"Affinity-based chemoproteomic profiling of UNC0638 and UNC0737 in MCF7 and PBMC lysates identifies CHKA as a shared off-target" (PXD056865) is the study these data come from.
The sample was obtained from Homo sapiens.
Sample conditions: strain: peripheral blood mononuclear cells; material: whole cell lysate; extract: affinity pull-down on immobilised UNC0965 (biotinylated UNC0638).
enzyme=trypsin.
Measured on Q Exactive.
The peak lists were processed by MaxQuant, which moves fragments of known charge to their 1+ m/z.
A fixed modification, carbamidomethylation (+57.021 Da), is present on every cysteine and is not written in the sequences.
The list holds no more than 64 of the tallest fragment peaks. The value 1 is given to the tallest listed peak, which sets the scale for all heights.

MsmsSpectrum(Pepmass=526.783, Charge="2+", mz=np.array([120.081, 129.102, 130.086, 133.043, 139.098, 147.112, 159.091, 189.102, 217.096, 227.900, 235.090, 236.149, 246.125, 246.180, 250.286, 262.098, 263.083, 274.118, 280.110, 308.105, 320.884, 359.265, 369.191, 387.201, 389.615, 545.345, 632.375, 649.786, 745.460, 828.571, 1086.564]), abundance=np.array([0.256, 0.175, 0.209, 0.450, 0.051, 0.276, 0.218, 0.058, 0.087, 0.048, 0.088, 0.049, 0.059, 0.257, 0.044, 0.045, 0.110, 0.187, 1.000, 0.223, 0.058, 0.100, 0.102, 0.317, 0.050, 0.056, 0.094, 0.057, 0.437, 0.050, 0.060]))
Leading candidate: CFLSWLVK 0.99
Mods: only the fixed ones
Share of listed intensity explained: 84%
Residues whose order the peaks leave open: C1-F2
Assignments: 120.081 is immonium F, 129.102 is y1-H2O, 130.086 is y1-NH3, 133.043 is a1, 147.112 is y1, 159.091 is immonium W, 246.125 is int SW-CO, 246.180 is y2, 274.118 is int SW, 280.110 is a2, 308.105 is b2, 359.265 is y3, 369.191 is int LSW-H2O, 387.201 is int LSW, 545.345 is y4, 632.375 is y5, 745.460 is y6